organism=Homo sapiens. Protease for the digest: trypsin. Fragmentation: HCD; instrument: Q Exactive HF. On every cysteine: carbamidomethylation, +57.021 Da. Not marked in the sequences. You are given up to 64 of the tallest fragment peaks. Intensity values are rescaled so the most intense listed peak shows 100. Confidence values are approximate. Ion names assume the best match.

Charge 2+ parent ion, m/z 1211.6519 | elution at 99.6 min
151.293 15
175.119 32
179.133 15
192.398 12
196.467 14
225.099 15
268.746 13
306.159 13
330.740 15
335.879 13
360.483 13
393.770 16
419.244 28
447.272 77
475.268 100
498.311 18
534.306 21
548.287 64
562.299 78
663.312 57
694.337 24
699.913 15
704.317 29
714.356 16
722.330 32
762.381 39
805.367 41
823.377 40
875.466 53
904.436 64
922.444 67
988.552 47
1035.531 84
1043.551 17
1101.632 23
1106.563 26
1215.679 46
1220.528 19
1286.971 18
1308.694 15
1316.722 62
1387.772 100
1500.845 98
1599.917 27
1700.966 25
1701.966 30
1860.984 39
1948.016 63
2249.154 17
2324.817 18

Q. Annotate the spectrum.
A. 175.119 -> y1 +R | 306.159 -> y2 +M | 419.244 -> y3 +I | 548.287 -> y4 +E | 663.312 -> y5 +D | 762.381 -> y6 +V | 875.466 -> y7 +L | 988.552 -> y8 +L | 1101.632 -> y9 +I | 1215.679 -> y10 +N | 1316.722 -> y11 +T | 1387.772 -> y12 +A | 1500.845 -> y13 +I | 1599.917 -> y14 +V | 1700.966 -> y15 +T | 1860.984 -> y16 +C | 1948.016 -> y17 +S | 475.268 -> b4 | 562.299 -> b5 +S | 722.330 -> b6 +C | 823.377 -> b7 +T | 922.444 -> b8 +V | 1035.531 -> b9 +I | 1106.563 -> b10 +A | 704.317 -> b6-H2O | 805.367 -> b7-H2O | 904.436 -> b8-H2O | 447.272 -> a4 | 534.306 -> a5 | 694.337 -> a6 | 225.099 -> int HS | 1701.966 -> y15 iso1

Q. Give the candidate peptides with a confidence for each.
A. [-17.0265]-QLLHSCTVIATNILLVDEIMR
ID confidence: almost certain

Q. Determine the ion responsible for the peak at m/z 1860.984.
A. m/z 1860.984 is y16: the last 16 residues (CTVIATNILLVDEIMR), charge 1+.

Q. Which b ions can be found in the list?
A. b4, b5, b6, b7, b8, b9 and b10.